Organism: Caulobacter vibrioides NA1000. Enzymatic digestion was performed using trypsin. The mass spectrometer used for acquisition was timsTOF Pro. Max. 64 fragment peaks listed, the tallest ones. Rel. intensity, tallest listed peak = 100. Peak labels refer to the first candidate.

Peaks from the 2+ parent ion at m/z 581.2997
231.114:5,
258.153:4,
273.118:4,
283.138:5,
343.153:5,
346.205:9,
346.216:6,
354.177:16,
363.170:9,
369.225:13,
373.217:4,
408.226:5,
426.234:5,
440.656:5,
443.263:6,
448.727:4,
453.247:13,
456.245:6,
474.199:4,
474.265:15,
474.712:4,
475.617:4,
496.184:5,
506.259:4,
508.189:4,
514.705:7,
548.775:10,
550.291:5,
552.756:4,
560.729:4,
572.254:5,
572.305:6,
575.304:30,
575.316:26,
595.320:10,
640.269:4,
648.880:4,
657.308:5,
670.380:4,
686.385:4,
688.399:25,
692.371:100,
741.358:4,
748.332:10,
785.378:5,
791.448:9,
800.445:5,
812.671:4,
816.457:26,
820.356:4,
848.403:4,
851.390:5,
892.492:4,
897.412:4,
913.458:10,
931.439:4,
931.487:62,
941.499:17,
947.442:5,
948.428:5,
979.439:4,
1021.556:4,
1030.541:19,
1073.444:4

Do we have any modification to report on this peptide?
No, none.

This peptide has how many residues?
Residues: 11.

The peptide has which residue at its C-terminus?
K, that is, lysine.

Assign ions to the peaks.
- 346.21: y4
- 474.27: y5
- 575.32: y6
- 688.40: y7
- 816.46: y8
- 931.49: y9
- 1030.54: y10
- 231.11: b2
- 474.20: b4
- 670.38: y7-H2O
- 913.46: y9-H2O
- 572.31: p-H2O 2+
- 456.25: internal VDQL

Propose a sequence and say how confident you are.
1) MVDQLTQAGAK (confidence 99%)

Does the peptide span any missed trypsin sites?
There are none.

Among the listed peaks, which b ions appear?
b2 and b4.